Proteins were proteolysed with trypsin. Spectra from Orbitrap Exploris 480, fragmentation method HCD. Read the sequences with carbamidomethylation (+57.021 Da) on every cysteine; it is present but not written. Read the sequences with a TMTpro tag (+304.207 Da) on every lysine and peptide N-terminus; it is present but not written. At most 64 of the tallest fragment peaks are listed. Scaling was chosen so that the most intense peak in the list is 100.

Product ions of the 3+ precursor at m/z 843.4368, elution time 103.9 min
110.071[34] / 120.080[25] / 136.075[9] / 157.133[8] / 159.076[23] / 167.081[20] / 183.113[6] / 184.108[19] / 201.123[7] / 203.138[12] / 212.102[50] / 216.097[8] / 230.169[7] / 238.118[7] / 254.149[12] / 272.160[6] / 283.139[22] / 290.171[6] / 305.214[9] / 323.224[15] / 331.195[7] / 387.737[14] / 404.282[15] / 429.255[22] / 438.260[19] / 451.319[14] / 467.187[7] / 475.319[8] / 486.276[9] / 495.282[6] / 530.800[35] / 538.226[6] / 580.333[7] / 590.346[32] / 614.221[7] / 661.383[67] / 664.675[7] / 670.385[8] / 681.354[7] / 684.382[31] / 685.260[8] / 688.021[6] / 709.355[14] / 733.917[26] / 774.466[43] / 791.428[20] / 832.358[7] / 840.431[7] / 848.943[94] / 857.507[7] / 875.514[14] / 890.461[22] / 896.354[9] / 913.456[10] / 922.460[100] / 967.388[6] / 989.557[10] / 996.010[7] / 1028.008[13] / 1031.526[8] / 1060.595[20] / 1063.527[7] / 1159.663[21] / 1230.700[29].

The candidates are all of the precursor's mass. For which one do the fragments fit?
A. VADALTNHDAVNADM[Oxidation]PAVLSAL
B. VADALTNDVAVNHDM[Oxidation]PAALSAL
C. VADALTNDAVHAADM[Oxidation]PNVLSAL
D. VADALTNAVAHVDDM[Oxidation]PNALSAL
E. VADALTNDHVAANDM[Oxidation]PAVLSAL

VADALTNAVAHVDDM[Oxidation]PNALSAL, listed as D. Matching the b and y ions to the spectrum gives 10 for A, 11 for B, 10 for C, 19 for D and 10 for E.

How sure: 95%
Interpreted peaks: 110.071 (imm. H) | 159.076 (internal-SA) | 183.113 (internal-LS-H2O) | 184.108 (internal-PN-CO) | 201.123 (internal-LS) | 203.138 (y2) | 212.102 (internal-PN) | 216.097 (internal-TN) | 272.160 (y3-H2O) | 283.139 (internal-PNA) | 290.171 (y3) | 305.214 (cleaved tag) | 404.282 (b1) | 467.187 (internal-HVDD) | 475.319 (b2) | 590.346 (b3) | 661.383 (b4) | 684.382 (b11++) | 733.917 (b12++) | 774.466 (b5) | 791.428 (b13++) | 840.431 (b14-NH3++) | 848.943 (b14++) | 857.507 (b6-H2O) | 875.514 (b6) | 913.456 (b15-H2O++) | 922.460 (b15++) | 989.557 (b7) | 1028.008 (b17++) | 1060.595 (b8) | 1063.527 (b18++) | 1159.663 (b9) | 1230.700 (b10)